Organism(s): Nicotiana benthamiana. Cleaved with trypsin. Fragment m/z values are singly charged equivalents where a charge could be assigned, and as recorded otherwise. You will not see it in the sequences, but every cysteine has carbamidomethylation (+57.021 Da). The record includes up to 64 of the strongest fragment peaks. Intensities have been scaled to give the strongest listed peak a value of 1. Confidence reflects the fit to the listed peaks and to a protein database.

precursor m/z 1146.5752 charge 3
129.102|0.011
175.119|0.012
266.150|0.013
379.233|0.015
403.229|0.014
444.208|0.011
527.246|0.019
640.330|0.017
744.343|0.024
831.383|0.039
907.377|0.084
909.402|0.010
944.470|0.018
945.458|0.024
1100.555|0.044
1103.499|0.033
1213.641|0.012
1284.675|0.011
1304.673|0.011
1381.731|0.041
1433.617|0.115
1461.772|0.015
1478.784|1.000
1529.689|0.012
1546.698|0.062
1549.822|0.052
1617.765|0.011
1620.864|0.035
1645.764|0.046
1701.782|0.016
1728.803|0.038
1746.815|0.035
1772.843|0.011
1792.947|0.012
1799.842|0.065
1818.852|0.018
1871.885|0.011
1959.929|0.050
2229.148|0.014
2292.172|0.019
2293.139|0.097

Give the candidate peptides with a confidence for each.
KADEN(deam)GGAYPVSNELVTAAAPPALGVLSPEDIDR, probable, 90%

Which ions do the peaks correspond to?
y14+	1478.78
b14+	1433.62
b9+	907.38
b18-H2O+	1799.84
b15+	1546.70
y15+	1549.82
b20+	1959.93
b16+	1645.76
y10+	1100.56
y13+	1381.73
y7+	831.38
b17-H2O+	1728.80
y16+	1620.86
b17+	1746.82
b11+	1103.50
internal PVSNE	527.25
y8+	944.47
internal PVSNEL	640.33
internal PPAL	379.23
y3+	403.23
internal APP	266.15
y11+	1213.64
y18+	1792.95
y1+	175.12
y12+	1284.68
a16+	1617.77
b4+	444.21

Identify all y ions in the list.
y1, y3, y7, y8, y10, y11, y12, y13, y14, y15, y16 and y18.

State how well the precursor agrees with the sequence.
A theoretical m/z of 1146.5739 puts the error at +1.2 ppm.